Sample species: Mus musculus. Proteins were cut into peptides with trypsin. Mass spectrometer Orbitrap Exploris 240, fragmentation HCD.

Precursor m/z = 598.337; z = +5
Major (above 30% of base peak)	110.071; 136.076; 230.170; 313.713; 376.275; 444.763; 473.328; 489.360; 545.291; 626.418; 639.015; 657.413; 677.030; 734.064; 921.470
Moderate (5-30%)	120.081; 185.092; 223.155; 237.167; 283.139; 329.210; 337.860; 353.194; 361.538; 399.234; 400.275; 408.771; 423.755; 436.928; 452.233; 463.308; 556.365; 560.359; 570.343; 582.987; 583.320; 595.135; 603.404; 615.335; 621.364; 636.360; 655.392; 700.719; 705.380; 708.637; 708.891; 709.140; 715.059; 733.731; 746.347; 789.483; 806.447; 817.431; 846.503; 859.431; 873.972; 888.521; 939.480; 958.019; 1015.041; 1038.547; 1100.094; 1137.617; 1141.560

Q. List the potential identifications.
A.
1. [TMT6plex]-K[TMT6plex]GEDPFRTEDLPANLGYHLK[TMT6plex] | almost certain, 99%

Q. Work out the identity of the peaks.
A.
m/z 110.071: imm H
m/z 444.763: b4(2+)
m/z 489.360: y2
m/z 376.275: y1
m/z 136.076: imm Y
m/z 677.030: b14(3+)
m/z 313.713: y3(2+)
m/z 545.291: b10(3+)
m/z 639.015: b13(3+)
m/z 230.170: cleaved tag
m/z 734.064: b16(3+) isotope
m/z 626.418: y3
m/z 120.081: imm F
m/z 1015.041: b14(2+)
m/z 583.320: b11(3+) isotope
m/z 582.987: b11(3+)
m/z 733.731: b16(3+)
m/z 817.431: b10(2+)
m/z 846.503: y5
m/z 700.719: y16(3+)
m/z 746.347: internal-PFRTED
m/z 888.521: b4
m/z 958.019: b13(2+)
m/z 873.972: b11(2+)
m/z 615.335: b12(3+)
m/z 423.755: y5(2+)
m/z 1100.094: b16(2+)
m/z 621.364: y9(2+)
m/z 283.139: internal-PAN
m/z 789.483: y4
m/z 636.360: b7-NH3(2+)
Probable co-eluting peptide: [TMT6plex]-IM[Oxidation]NTFSVVPSPK[TMT6plex] (3+, m/z 598.68): y2 473.328, y3 560.359, y4 657.413, b4 705.380, b6 939.480, b7 1038.547, b8 1137.617